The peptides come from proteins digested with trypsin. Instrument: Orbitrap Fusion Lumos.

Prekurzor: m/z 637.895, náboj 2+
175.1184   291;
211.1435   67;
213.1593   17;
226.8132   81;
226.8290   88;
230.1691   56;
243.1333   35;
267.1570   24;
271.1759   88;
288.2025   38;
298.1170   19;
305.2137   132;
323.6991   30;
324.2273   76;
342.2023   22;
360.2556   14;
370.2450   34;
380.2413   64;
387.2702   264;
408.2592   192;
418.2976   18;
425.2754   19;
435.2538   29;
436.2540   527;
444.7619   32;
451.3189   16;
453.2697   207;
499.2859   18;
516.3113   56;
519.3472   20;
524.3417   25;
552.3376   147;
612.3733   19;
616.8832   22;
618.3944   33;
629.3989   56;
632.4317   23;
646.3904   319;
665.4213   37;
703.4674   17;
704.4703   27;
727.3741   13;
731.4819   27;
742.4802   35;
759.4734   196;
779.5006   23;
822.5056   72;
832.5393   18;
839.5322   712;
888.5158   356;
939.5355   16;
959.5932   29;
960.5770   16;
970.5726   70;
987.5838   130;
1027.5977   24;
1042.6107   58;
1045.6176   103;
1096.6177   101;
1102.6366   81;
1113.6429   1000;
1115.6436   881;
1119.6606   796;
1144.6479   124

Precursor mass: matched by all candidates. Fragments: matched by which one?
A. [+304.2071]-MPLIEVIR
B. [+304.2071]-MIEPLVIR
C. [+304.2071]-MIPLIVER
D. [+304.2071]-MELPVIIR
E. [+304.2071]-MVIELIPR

Final answer: A, [+304.2071]-MPLIEVIR. Counting the matched b and y ions gives 12 for A, 7 for B, 7 for C, 5 for D and 3 for E.

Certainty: 0.99
Fragment annotation: {"175.1184": "y1", "288.2025": "y2", "387.2702": "y3", "516.3113": "y4", "629.3989": "y5", "742.4802": "y6", "839.5322": "y7", "436.2540": "b1", "646.3904": "b3", "759.4734": "b4", "888.5158": "b5", "987.5838": "b6", "271.1759": "y2-NH3", "370.2450": "y3-NH3", "499.2859": "y4-NH3", "612.3733": "y5-NH3", "822.5056": "y7-NH3", "408.2592": "a1", "618.3944": "a3", "731.4819": "a4", "959.5932": "a6", "211.1435": "internal PL", "213.1593": "internal VI", "243.1333": "internal IE", "324.2273": "internal PLI", "342.2023": "internal IEV", "453.2697": "internal PLIE", "552.3376": "internal PLIEV", "665.4213": "internal PLIEVI", "305.2137": "cleaved tag"}